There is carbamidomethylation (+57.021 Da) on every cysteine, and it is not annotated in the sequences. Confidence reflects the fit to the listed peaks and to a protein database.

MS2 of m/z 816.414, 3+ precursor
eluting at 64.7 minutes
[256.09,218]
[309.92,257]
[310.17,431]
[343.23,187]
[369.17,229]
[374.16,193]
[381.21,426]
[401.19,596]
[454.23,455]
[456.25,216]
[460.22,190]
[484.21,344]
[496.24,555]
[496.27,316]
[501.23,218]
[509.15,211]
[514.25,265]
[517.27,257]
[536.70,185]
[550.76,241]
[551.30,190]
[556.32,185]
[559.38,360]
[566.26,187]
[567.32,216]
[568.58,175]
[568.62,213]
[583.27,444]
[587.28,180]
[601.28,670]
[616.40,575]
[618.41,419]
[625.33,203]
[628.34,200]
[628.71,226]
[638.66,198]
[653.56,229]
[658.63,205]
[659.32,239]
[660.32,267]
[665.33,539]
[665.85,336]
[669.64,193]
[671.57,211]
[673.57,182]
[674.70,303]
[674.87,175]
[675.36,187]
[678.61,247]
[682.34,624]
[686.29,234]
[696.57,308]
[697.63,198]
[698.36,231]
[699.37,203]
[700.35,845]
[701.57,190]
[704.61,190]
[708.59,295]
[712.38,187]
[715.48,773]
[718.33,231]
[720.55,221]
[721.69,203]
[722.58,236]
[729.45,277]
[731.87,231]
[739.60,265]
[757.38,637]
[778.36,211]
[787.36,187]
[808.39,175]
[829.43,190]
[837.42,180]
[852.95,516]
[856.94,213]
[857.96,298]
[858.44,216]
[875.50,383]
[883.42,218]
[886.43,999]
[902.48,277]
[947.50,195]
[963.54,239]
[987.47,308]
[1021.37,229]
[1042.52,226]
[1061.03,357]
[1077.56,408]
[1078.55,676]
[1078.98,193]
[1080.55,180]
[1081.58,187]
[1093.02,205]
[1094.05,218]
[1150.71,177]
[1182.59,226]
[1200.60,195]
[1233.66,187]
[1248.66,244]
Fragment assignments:
y5	559.38
y6	616.40
y7	715.48
y8	875.50
y10	1077.56
y11	1248.66
y13^2	731.87
b5	514.25
b6	601.28
b7	700.35
b8	886.43
y12-NH3^2	665.85
b3-H2O	310.17
b4-H2O	381.21
b5-H2O	496.24
b6-H2O	583.27
b7-H2O	682.34
b14-NH3^2	778.36
b20-NH3^2	1093.02
a8	858.44
int. K[Carbamyl]DS	374.16
int. DVK[Carbamyl]D	501.23
Top hit: EVVADSVWVDVK[Carbamyl]DSCVGTLVVK - 0.90
PTMs: carbamylation on K12
Theoretical neutral mass: 2446.2414 Da
Intensity explained: 33%
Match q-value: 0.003
Order not shown by the fragments: E1-D5, D10-V11, D13-S14, T18-K22

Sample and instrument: Cleavage enzyme: trypsin. Measurements were performed with maXis as the instrument.